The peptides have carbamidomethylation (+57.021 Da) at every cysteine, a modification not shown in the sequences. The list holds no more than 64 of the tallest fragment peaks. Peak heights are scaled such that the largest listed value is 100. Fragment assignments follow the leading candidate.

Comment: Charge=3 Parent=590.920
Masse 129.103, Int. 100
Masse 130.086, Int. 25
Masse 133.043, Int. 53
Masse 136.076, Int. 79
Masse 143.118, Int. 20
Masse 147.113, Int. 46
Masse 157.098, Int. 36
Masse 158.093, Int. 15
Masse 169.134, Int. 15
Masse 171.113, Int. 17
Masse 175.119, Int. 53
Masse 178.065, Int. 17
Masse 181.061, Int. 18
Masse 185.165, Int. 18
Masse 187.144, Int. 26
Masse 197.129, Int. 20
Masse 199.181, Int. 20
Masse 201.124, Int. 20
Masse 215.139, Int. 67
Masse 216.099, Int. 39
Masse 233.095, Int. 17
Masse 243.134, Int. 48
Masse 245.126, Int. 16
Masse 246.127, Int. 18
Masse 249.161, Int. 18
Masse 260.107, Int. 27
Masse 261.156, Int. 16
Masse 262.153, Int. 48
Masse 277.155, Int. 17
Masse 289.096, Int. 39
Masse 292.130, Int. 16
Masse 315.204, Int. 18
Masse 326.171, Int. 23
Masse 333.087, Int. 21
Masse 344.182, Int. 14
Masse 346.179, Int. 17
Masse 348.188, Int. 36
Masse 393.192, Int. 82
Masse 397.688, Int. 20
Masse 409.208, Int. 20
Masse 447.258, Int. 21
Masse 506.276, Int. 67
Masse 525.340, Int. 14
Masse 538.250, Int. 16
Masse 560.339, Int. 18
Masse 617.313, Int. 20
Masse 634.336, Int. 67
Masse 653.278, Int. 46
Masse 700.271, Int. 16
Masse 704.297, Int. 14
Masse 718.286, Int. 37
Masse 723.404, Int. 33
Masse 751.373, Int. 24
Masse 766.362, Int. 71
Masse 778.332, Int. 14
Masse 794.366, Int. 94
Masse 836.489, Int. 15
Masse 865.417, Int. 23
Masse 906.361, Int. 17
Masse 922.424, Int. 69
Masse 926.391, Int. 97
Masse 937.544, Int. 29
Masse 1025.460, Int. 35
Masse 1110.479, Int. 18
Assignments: [(133.043, "immonium C(cam)"), (158.093, "y1-NH3"), (175.119, "y1"), (216.099, "b2"), (245.126, "y2-NH3"), (260.107, "int(MGA)"), (262.153, "y2"), (289.096, "int(GAC)"), (333.087, "int(CN[Deamidated]G)"), (393.192, "y3"), (397.688, "y6^2"), (506.276, "y4"), (617.313, "y5-NH3"), (634.336, "y5"), (700.271, "b7-H2O"), (718.286, "b7"), (778.332, "y14^2"), (794.366, "y6"), (865.417, "y7"), (922.424, "y8"), (1110.479, "y10")]
Peptide: SQCN[Deamidated]GLGMGACQIMSR
Confidence: highly likely, 95%
Formula: C67H115N23O25S4
Monoisotopic mass: 1769.7317 Da
Share of listed intensity explained: 40%
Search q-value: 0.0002

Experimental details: The digesting enzyme was trypsin. The peptide ions were fragmented by HCD.